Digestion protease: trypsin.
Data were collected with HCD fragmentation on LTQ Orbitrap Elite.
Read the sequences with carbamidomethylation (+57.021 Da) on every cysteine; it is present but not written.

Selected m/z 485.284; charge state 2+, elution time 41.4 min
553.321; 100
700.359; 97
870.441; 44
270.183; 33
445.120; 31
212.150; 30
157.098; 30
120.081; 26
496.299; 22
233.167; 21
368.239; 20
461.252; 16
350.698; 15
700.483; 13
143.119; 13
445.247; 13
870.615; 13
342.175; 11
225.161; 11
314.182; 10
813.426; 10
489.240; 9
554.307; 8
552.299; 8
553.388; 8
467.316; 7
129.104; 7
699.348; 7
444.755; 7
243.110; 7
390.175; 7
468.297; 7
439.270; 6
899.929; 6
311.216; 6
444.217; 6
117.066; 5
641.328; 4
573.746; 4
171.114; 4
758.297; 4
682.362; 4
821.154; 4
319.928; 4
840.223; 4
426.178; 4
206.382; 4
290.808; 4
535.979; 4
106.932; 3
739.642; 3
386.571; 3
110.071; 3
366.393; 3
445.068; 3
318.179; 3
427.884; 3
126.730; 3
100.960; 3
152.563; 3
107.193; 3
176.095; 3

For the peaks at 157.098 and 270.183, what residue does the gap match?
The residue matching the gap of 113.085 is leucine or isoleucine (L/I), residue mass 113.084.

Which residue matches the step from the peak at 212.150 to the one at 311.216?
The separation is 99.066, consistent with valine (V) at residue mass 99.068.

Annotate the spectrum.
120.081  immonium F
129.104  a2
157.098  b2
212.150  y2
243.110  internal GGAG
270.183  b3
311.216  y3
318.179  internal GLF
350.698  y8^2
368.239  y4
496.299  y6
553.321  y7

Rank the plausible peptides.
VGLFGGAGVGK(+8)
Estimated probability: 99%
Other candidates: none in contention

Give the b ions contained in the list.
b2 and b3.

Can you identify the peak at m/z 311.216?
The annotation at m/z 311.216 is y3, which stands for the last 3 residues (VGK), charge 1+.

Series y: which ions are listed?
y2, y3, y4, y6, y7 and y8.

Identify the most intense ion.
The ion y7 gives the peak at m/z 553.321; it corresponds to the last 7 residues (GGAGVGK), charge 1+.